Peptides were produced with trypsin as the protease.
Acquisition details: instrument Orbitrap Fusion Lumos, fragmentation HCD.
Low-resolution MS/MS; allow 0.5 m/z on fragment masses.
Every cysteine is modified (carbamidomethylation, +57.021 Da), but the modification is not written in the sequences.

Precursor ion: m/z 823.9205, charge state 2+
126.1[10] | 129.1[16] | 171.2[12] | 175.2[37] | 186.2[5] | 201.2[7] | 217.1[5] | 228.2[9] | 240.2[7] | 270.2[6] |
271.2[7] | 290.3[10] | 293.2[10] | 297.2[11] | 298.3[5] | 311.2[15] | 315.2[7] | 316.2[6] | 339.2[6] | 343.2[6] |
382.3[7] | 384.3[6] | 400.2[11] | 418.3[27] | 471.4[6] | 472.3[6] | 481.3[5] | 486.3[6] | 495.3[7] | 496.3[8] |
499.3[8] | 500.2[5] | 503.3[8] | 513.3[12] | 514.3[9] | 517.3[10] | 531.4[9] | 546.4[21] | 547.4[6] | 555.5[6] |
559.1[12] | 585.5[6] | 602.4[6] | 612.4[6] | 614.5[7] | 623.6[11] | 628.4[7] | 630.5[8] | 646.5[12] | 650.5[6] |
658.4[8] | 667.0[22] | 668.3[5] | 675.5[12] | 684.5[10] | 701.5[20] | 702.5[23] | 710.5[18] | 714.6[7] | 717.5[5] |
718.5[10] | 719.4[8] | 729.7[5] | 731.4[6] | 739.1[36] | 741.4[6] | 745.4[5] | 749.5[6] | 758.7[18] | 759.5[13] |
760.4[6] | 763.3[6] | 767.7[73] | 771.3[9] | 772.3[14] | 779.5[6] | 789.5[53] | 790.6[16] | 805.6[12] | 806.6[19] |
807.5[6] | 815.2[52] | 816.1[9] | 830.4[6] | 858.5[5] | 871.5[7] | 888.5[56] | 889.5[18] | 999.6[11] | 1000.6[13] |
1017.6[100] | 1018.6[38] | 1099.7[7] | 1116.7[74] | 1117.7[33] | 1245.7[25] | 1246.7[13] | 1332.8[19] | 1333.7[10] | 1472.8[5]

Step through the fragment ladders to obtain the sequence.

The precursor is at m/z 823.9205, its charge is 2+, and its neutral mass is 1645.826 Da.

y ladder from the C-terminus, baseline water + proton = 19.018:
y1 175.2: +156.2 = R
y2 290.3: +115.1 = D
y3 418.3: +128.0 = K/Q
y4 546.4: +128.1 = K/Q
y5 675.5: +129.1 = E
y6 789.5: +114.0 = N
y7 888.5: +99.0 = V
y8 1017.6: +129.1 = E
y9 1116.7: +99.1 = V
y10 1245.7: +129.0 = E
y11 1332.8: +87.1 = S
From the final y ion to the full peptide (MH+): 314.0 = a gap that fits K/Q + W (order open)

The b ions, taken from the N-terminus, build up from a proton (1.007):
b2 171.2: +170.2 = a gap that fits A + V, or G + L/I (order open)
b3 228.2: +57.0 = G
b4 315.2: +87.0 = S
b6 531.4: +216.2 = a gap that fits D + T, or E + S (order open)
b7 630.5: +99.1 = V
b9 858.5: +228.0 = a gap that fits D + L/I, or E + V, or M + P, or N + N (order open)
b ion 1472.8: +614.3 = a stretch that the mass alone does not identify
From the last b ion up to MH+ less water: 156.0 = R

Putting the steps together: <gap 170.2>GSSEVEVNE(K/Q)(K/Q)DR. This is not a full sequence.

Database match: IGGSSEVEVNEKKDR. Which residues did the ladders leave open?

IG weighs 170.106, for the gap of 170.2.
The peptide's calculated mass is 1645.827 Da.

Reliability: 99%
Fragment assignments: 175.2 = y(1) | 290.3 = y(2) | 418.3 = y(3) | 546.4 = y(4) | 675.5 = y(5) | 789.5 = y(6) | 888.5 = y(7) | 1017.6 = y(8) | 1116.7 = y(9) | 559.1 = y(9)^2+ | 1245.7 = y(10) | 623.6 = y(10)^2+ | 1332.8 = y(11) | 667.0 = y(11)^2+ | 710.5 = y(12)^2+ | 739.1 = y(13)^2+ | 767.7 = y(14)^2+ | 171.2 = b(2) | 228.2 = b(3) | 315.2 = b(4) | 531.4 = b(6) | 630.5 = b(7) | 858.5 = b(9) | 1472.8 = b(14) | 400.2 = y(3)-H2O | 871.5 = y(7)-NH3 | 999.6 = y(8)-H2O | 1000.6 = y(8)-NH3 | 1099.7 = y(9)-NH3 | 701.5 = y(12)-H2O^2+ | 297.2 = b(4)-H2O | 384.3 = b(5)-H2O | 513.3 = b(6)-H2O | 612.4 = b(7)-H2O | 741.4 = b(8)-H2O | 503.3 = a(6) | 602.4 = a(7) | 731.4 = a(8) | 815.2 = p-H2O^2+ | 547.4 = y(4) M+1 | 790.6 = y(6) M+1 | 889.5 = y(7) M+1 | 1018.6 = y(8) M+1 | 1117.7 = y(9) M+1 | 1246.7 = y(10) M+1 | 1333.7 = y(11) M+1